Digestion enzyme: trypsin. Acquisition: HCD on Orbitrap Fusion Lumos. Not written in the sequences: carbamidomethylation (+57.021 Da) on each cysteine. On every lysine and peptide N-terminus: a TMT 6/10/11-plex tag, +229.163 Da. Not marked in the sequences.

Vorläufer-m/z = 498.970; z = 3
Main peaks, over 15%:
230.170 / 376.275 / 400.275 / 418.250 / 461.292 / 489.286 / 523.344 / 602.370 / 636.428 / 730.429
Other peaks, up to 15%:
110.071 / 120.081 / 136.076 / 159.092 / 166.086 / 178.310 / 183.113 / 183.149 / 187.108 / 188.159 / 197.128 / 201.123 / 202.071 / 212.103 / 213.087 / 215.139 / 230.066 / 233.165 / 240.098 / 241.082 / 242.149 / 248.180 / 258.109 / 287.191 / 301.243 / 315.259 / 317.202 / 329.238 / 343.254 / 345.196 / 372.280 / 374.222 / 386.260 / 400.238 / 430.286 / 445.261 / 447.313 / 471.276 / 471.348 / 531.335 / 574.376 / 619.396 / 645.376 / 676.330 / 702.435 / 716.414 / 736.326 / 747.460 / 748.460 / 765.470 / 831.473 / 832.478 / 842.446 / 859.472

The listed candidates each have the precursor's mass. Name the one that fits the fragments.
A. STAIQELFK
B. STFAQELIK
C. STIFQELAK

Candidate A, STAIQELFK. Matched b and y ions by option: 10 for A, 3 for B and 5 for C.

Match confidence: confident
Matched peaks: b(3)+ 489.286, y(2)+ 523.344, y(1)+ 376.275, b(4)+ 602.370, tag ion 230.170, b(5)+ 730.429, b(2)+ 418.250, a(3)+ 461.292, y(3)+ 636.428, b(6)+ 859.472, y(4)+ 765.470, imm(F) 120.081, a(4)+ 574.376, int. QE 258.109, b(1)+ 317.202, b(3)-H2O+ 471.276, y(3)-NH3+ 619.396, int. QE-H2O 240.098, b(2)-H2O+ 400.238, int. IQ 242.149, a(6)+ 831.473, y(4)-H2O+ 747.460, a(5)+ 702.435, b(6)-NH3+ 842.446